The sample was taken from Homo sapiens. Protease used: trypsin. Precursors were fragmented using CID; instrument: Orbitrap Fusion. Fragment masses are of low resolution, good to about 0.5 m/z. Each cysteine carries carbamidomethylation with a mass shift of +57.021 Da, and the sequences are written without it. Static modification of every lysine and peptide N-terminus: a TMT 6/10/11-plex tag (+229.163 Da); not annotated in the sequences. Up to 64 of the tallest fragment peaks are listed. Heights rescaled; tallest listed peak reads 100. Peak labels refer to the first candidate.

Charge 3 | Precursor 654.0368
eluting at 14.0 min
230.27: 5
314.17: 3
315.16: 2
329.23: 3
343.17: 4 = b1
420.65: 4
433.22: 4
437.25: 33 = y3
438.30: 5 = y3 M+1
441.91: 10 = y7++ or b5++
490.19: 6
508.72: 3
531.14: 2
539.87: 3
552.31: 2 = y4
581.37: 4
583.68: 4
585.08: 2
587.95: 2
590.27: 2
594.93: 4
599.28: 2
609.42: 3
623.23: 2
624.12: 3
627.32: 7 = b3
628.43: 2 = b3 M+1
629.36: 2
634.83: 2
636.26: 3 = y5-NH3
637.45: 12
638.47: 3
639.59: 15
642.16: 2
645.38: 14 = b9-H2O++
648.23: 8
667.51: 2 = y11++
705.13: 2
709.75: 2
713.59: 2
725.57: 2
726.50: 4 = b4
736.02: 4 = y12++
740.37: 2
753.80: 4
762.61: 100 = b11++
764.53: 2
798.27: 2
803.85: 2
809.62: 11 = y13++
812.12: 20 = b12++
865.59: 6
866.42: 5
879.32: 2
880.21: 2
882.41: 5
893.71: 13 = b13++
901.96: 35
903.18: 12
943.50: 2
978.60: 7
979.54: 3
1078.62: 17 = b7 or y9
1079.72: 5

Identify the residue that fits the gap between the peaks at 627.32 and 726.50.
Delta = 99.18; match: valine (V) (residue mass 99.07).

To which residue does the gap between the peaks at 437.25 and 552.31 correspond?
The observed gap, 115.06, agrees with the residue mass of aspartate (D), 115.03.

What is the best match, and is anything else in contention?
{"LFHVRPVTQTDVYR": "99%"}

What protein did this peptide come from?
Rho-associated protein kinase 2 (ROCK2, O75116), residues 1205 to 1218.